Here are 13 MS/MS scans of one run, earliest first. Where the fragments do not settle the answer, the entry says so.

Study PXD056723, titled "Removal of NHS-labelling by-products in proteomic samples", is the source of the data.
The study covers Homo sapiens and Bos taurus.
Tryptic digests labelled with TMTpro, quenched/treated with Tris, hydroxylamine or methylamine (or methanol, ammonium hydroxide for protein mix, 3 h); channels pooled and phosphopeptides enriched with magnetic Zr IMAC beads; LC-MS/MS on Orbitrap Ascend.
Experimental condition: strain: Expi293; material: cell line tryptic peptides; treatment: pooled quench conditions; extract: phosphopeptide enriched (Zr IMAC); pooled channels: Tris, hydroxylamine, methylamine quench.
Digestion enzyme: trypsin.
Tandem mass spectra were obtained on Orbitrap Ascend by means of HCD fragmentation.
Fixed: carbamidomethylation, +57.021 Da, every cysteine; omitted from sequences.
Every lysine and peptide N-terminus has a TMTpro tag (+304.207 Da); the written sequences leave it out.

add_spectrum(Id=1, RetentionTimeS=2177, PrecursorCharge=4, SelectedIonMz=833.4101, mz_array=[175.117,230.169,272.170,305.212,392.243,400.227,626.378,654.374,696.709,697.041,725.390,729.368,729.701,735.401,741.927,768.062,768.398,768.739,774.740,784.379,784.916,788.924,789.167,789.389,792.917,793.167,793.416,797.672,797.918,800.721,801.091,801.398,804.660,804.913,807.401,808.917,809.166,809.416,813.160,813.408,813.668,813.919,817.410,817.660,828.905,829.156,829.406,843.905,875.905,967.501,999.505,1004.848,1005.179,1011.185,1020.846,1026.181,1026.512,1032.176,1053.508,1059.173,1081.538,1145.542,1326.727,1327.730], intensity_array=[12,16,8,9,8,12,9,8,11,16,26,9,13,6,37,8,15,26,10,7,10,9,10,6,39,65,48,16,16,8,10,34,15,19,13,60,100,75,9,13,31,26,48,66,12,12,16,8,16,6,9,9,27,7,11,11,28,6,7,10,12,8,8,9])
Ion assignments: 175.117 y1+; 272.170 y2+; 305.212 cleaved tag; 392.243 b1+; 400.227 y3+; 626.378 a3+; 654.374 b3+; 725.390 y6+; 729.368 y15+++; 729.701 y15+++ M+1; 741.927 y10++; 808.917 precursor-H3PO4++++; 809.166 precursor-H3PO4++++ M+1; 809.416 precursor-H3PO4++++ M+2; 817.410 precursor-CH4SO++++; 817.660 precursor-CH4SO++++ M+1; 828.905 precursor-H2O++++; 829.156 precursor-NH3++++; 829.406 precursor-NH3++++ M+1; 875.905 b13-H3PO4++; 1081.538 b8-CH4SO+; 1145.542 b8+
Proposed peptide: SVYATM[Oxidation]GDHENRS[Phospho]PVKEPVEQPR
Probability: 90%
Other contenders: n/a
Precursor error: -7.4 ppm; Intensity explained: 46%

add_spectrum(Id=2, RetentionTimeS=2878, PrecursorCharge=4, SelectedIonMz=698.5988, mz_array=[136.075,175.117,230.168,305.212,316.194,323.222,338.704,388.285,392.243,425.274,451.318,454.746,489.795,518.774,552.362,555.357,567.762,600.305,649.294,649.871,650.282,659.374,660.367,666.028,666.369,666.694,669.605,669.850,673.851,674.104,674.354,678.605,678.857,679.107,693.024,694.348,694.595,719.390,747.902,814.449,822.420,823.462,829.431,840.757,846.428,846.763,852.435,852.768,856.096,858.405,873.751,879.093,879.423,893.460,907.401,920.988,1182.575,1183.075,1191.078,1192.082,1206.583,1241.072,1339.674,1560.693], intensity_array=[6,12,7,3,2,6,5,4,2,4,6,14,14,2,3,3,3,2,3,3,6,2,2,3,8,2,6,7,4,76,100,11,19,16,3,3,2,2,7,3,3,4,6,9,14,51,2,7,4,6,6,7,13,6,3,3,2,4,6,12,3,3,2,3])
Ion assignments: 136.075 imm. Y; 175.117 y1+; 305.212 cleaved tag; 338.704 b3++; 392.243 b1+; 425.274 y4++; 454.746 b5-H3PO4++; 489.795 y5++; 518.774 b7-H3PO4++; 567.762 b7++; 600.305 b8-H3PO4++; 649.294 b8++; 659.374 b3-NH3+; 674.104 precursor-H3PO4++++; 674.354 precursor-H3PO4++++ M+1; 719.390 y10++; 747.902 y11++; 829.431 y12++; 858.405 b14-H3PO4++; 893.460 y14++; 907.401 b14++
Proposed peptide: SQRYS[Phospho]GAYGASVSDEELKR
Probability: 99%
Other contenders: n/a
Precursor error: -6.2 ppm; Intensity explained: 49%

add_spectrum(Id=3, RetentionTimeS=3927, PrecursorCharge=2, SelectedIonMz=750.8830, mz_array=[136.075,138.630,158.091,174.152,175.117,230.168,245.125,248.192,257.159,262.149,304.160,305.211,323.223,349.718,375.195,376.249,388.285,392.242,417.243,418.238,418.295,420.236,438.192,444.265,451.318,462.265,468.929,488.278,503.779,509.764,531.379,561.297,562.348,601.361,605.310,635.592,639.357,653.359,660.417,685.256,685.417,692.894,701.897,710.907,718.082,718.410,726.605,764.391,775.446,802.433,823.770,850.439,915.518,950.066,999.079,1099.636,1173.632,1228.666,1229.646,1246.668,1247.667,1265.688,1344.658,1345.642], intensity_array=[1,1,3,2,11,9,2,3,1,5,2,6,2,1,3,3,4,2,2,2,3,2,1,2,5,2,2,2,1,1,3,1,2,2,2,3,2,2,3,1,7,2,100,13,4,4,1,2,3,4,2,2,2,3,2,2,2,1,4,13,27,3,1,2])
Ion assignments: 158.091 y1-NH3+; 175.117 y1+; 304.160 y2+; 305.211 cleaved tag; 375.195 y3+; 392.242 b1+; 488.278 y4+; 562.348 b3+; 601.361 y5+; 701.897 precursor-H3PO4++; 802.433 b6-H3PO4+; 915.518 b7-H3PO4+; 1099.636 b9-H3PO4+; 1228.666 b10-H3PO4+
Proposed peptide: SGLNGS[Phospho]ILAER
Probability: 99%
Other contenders: n/a
Precursor error: -10.3 ppm; Intensity explained: 45%

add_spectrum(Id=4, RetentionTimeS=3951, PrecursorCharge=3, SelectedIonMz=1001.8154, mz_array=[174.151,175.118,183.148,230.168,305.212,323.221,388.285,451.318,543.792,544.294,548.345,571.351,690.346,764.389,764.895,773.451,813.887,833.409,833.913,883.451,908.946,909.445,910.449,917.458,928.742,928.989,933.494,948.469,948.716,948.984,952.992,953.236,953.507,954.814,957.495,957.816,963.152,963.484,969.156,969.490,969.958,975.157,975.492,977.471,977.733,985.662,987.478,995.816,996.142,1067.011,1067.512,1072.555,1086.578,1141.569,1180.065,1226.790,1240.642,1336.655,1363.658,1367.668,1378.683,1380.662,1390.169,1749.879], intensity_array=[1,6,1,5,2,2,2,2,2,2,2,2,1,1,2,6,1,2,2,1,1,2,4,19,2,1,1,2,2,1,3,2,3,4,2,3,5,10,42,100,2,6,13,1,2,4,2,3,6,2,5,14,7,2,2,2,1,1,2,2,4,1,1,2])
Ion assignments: 175.118 y1+; 305.212 cleaved tag; 543.792 b7++; 544.294 b7++ M+1; 548.345 b2+; 571.351 y5+; 764.389 y14-H3PO4++; 764.895 y14-H3PO4++ M+1; 773.451 y7+; 833.409 b11++; 833.913 b11++ M+1; 910.449 y16-H3PO4++; 917.458 b13-H3PO4++; 957.495 y9-H2O+; 969.156 precursor-H3PO4+++; 969.490 precursor-H3PO4+++ M+1; 975.492 y9+; 995.816 precursor-H2O+++; 996.142 precursor-NH3+++; 1067.011 b16-H3PO4++; 1067.512 b16-H3PO4++ M+1; 1072.555 y10+; 1086.578 b7+; 1141.569 y11-H3PO4+; 1240.642 y12-H3PO4+; 1378.683 b9+
Proposed peptide: SRPTPQDYEMRVS[Phospho]PSDTTPLVSR
Probability: 90%
Other contenders: n/a
Precursor error: -8.3 ppm; Intensity explained: 74%

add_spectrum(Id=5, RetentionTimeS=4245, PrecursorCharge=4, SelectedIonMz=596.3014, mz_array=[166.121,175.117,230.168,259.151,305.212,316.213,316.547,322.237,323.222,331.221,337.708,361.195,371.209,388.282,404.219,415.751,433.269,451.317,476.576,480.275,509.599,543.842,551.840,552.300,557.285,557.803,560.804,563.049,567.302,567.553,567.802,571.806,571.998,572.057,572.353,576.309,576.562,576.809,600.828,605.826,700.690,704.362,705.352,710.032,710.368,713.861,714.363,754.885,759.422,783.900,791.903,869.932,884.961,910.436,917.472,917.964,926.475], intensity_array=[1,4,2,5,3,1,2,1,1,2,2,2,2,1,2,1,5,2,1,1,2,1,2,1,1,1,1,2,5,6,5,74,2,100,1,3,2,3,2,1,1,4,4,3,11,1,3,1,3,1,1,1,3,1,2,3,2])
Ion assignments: 175.117 y1+; 259.151 y3++; 305.212 cleaved tag; 361.195 y2+; 404.219 y9+++; 433.269 b1+; 557.285 y14+++; 571.806 precursor-H3PO4++++; 572.057 precursor-H3PO4++++ M+1; 605.826 y9++; 705.352 y11-NH3++; 713.861 y11++; 754.885 y12-NH3++; 759.422 b5-H3PO4+; 791.903 y13++; 869.932 y15-H3PO4++; 926.475 y16-H3PO4++
Proposed peptide: QLS[Phospho]SGVSEIRHTADRWR
Probability: 50%
Other contenders: QLSS[Phospho]GVSEIRHTADRWR (45%)
The doubt is over which residue is modified.

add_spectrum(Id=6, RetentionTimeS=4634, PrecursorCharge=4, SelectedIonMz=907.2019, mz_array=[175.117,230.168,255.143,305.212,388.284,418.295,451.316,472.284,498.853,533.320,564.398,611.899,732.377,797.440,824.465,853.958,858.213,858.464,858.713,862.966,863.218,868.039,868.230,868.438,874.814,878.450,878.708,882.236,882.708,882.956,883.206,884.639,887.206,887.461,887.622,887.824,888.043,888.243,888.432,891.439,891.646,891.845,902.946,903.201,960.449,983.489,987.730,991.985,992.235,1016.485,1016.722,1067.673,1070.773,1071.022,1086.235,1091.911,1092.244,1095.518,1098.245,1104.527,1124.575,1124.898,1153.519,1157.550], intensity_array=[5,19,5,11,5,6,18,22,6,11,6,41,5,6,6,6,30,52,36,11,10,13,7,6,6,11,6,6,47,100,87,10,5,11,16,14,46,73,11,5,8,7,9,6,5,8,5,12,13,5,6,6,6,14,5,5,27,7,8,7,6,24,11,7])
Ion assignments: 305.212 cleaved tag; 418.295 b1+; 451.316 y1+; 498.853 y3++; 533.320 b2+; 564.398 y2+; 611.899 y5++; 882.708 precursor-H3PO4++++; 882.956 precursor-H3PO4++++ M+1; 883.206 precursor-H3PO4++++ M+2; 891.439 b10-H3PO4++; 902.946 precursor-NH3++++; 903.201 precursor-NH3++++ M+1; 960.449 b6-H3PO4+; 1153.519 b14-H3PO4++
Proposed peptide: IDENS[Phospho]DKEMEVEES[Phospho]PEKIK
Probability: 90%
Other contenders: n/a
Precursor error: -6.7 ppm; Intensity explained: 36%

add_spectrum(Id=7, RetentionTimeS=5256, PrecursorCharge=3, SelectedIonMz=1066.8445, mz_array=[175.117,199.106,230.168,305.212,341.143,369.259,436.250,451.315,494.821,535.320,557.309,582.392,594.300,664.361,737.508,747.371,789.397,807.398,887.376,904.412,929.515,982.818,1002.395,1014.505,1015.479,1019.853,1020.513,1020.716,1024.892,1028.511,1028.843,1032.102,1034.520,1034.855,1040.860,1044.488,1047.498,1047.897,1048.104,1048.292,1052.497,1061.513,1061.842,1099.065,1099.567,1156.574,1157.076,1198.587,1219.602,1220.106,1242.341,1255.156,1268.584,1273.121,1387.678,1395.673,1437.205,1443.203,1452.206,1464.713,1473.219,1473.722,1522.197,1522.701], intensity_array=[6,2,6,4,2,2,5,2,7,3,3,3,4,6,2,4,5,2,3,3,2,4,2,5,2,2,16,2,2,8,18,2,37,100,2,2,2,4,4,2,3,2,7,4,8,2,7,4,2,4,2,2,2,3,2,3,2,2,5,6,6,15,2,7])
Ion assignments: 175.117 y1+; 305.212 cleaved tag; 436.250 b1+; 535.320 b2+; 557.309 y4+; 664.361 b3+; 789.397 y6-H3PO4+; 887.376 y6+; 904.412 y7-H3PO4+; 1002.395 y7+; 1099.065 b17++; 1099.567 b17++ M+1; 1156.574 b18++
Proposed peptide: MVEPENAVTITPLRPEDDYS[Phospho]PRER
Probability: 90%
Other contenders: n/a
Precursor error: -8.5 ppm; Intensity explained: 14%

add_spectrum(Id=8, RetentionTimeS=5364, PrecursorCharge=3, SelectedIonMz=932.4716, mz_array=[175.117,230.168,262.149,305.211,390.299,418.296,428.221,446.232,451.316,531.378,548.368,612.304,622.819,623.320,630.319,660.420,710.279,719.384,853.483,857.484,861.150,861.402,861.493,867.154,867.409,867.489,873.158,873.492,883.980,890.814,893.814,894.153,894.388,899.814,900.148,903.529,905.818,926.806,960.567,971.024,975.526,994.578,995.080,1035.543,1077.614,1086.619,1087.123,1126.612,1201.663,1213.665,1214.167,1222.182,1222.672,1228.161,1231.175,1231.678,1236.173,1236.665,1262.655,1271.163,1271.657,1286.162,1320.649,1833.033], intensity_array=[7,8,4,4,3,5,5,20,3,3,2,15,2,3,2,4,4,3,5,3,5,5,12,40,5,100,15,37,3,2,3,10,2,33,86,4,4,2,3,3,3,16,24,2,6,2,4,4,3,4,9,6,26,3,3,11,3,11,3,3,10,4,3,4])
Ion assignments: 175.117 y1+; 262.149 y2+; 305.211 cleaved tag; 390.299 a1+; 418.296 b1+; 428.221 y4-H2O+; 446.232 y4+; 531.378 b2+; 612.304 y6-H3PO4+; 660.420 b3+; 710.279 y6+; 719.384 y10-H3PO4++; 899.814 precursor-H3PO4+++; 900.148 precursor-H3PO4+++ M+1; 903.529 b10++; 926.806 precursor-NH3+++; 975.526 b6+; 994.578 b12-H3PO4++; 995.080 b12-H3PO4++ M+1; 1126.612 b14-H3PO4++
Proposed peptide: LLEGEEERLKLS[Phospho]PS[Phospho]PSSR
Probability: 98%
Other contenders: n/a
Precursor error: -8.4 ppm; Intensity explained: 38%

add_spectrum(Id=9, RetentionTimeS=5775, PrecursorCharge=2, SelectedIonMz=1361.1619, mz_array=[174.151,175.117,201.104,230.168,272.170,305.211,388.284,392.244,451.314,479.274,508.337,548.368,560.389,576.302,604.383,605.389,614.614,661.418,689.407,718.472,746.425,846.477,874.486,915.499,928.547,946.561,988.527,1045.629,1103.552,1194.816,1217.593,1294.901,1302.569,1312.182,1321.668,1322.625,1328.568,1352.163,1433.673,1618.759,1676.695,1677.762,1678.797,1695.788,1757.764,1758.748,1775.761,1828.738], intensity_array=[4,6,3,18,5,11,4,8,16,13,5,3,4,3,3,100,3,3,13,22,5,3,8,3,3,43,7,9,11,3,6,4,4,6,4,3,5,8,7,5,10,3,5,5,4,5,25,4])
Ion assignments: 305.211 cleaved tag; 392.244 b1+; 451.314 y1+; 479.274 b2+; 508.337 y2+; 605.389 y3+; 661.418 a4+; 689.407 b4+; 718.472 y4+; 746.425 b5+; 874.486 b6+; 946.561 y6+; 988.527 b7+; 1045.629 y7+; 1103.552 b8+; 1217.593 b9+; 1312.182 precursor-H3PO4++; 1352.163 precursor-H2O++; 1433.673 b11+; 1618.759 y11+; 1676.695 b12+; 1757.764 b13-H2O+; 1758.748 b13-NH3+; 1775.761 b13+
Proposed peptide: SSPLGQNDNSEY[Phospho]VPMLPGK
Probability: 98%
Other contenders: n/a
Precursor error: -10.5 ppm; Intensity explained: 77%

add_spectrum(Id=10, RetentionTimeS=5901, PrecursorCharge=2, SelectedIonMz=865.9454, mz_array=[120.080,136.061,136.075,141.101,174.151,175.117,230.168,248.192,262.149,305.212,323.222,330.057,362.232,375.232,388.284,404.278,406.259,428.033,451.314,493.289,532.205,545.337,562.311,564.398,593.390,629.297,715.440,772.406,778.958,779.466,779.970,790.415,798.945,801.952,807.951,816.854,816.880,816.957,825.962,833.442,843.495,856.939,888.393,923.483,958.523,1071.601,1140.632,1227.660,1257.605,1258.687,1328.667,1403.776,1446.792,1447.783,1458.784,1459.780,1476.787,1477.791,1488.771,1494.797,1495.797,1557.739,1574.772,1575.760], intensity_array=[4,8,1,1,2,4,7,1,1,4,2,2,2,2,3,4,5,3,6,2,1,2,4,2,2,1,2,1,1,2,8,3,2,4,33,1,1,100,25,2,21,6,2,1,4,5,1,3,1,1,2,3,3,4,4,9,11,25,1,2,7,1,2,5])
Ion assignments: 175.117 y1+; 262.149 y2+; 305.212 cleaved tag; 375.232 y3+; 406.259 b1+; 493.289 b2+; 545.337 y5+; 562.311 b3-H3PO4+; 715.440 y7+; 790.415 b5-H3PO4+; 816.957 precursor-H3PO4++; 843.495 y9+; 856.939 precursor-H2O++; 888.393 b5+; 958.523 y10+; 1071.601 y11+; 1140.632 y12-H3PO4+; 1227.660 y13-H3PO4+; 1257.605 b10+; 1258.687 b11-H3PO4+; 1458.784 b13-H3PO4+
Proposed peptide: TSS[Phospho]LDGAAVAVLSR
Probability: 98%
Other contenders: n/a
Precursor error: -10.0 ppm; Intensity explained: 46%

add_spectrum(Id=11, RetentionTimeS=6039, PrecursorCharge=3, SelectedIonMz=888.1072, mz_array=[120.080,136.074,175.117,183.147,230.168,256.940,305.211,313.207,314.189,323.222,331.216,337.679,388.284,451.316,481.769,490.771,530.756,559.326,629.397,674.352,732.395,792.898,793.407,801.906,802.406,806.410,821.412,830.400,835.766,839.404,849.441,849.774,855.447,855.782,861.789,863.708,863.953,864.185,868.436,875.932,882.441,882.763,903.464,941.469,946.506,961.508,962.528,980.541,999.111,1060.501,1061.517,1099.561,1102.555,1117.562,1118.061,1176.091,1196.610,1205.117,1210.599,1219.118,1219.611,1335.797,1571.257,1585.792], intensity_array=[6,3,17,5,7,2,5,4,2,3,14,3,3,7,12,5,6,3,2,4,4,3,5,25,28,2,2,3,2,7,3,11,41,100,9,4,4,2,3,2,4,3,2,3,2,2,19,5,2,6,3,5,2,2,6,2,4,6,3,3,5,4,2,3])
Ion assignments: 120.080 imm. F; 136.074 imm. Y; 175.117 y1+; 305.211 cleaved tag; 313.207 y2-H2O+; 314.189 y2-NH3+; 331.216 y2+; 337.679 y5++; 481.769 b6-H3PO4++; 530.756 b6++; 559.326 y4+; 629.397 b3-H3PO4+; 674.352 y5+; 732.395 b10-H3PO4++; 792.898 y14-H2O++; 801.906 y14++; 802.406 y14++ M+1; 855.447 precursor-H3PO4+++; 855.782 precursor-H3PO4+++ M+1; 962.528 b6-H3PO4+; 1060.501 b6+; 1117.562 b18-H3PO4++; 1118.061 b18-H3PO4++ M+1; 1585.792 y14-NH3+
Proposed peptide: RVS[Phospho]FADPIYQAGLADDIDRR
Probability: 90%
Other contenders: n/a
Precursor error: -9.0 ppm; Intensity explained: 67%

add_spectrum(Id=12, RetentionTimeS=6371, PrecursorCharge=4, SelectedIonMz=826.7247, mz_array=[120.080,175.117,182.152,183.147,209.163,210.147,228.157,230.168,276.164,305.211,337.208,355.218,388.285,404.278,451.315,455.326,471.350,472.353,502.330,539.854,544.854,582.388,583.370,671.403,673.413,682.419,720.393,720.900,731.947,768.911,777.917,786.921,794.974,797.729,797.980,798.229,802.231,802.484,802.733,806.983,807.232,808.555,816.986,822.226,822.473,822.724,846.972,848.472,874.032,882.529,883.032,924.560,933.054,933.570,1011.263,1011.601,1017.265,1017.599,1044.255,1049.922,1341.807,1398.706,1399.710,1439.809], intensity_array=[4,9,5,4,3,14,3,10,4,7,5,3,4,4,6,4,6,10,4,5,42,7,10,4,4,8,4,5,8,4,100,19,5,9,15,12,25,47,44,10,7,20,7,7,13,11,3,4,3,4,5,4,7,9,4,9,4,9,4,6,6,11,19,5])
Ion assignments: 175.117 y1+; 276.164 y2+; 305.211 cleaved tag; 404.278 b1+; 502.330 y4+; 539.854 b4++; 544.854 y7++; 583.370 b5++; 671.403 y10-H3PO4++; 673.413 b7-H2O++; 682.419 b7++; 720.393 y10++; 720.900 y10++ M+1; 731.947 b8++; 802.231 precursor-H3PO4++++; 802.484 precursor-H3PO4++++ M+1; 802.733 precursor-H3PO4++++ M+2; 816.986 b10-H2O++; 822.226 precursor-H2O++++; 822.473 precursor-NH3++++; 822.724 precursor-NH3++++ M+1; 882.529 b11++; 883.032 b11++ M+1; 933.054 b12++; 1341.807 y10-H3PO4+
Proposed peptide: VKLESPTVSTLTPSS[Phospho]PGKLLTR
Probability: 85%
Other contenders: VKLESPTVSTLTPS[Phospho]SPGKLLTR (15%)
The doubt is over which residue is modified.
Precursor error: -10.3 ppm; Intensity explained: 43%

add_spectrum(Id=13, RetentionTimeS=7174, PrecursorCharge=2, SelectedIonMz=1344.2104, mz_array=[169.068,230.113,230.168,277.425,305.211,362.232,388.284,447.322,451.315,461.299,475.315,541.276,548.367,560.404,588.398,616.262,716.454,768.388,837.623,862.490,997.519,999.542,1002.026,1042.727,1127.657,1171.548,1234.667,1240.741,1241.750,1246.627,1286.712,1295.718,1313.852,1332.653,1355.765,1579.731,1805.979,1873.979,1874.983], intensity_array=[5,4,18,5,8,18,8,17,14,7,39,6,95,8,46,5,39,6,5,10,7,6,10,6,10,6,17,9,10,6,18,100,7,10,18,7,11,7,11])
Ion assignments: 230.113 internal-TQ; 305.211 cleaved tag; 362.232 b1+; 447.322 a2+; 451.315 y1+; 475.315 b2+; 548.367 y2+; 560.404 a3+; 588.398 b3+; 716.454 y4+; 1127.657 b9+; 1234.667 y10-H3PO4+; 1240.741 b10+; 1241.750 b10+ M+1; 1355.765 b11+; 1873.979 b17-H3PO4+; 1874.983 b17-H3PO4+ M+1
Proposed peptide: GLLPGGTQVLDGTSGFS[Phospho]PAPK
Probability: 80%
Other contenders: GLLPGGTQVLDGTS[Phospho]GFSPAPK (5%); another sequence or form (15%)
The doubt is over which residue is modified.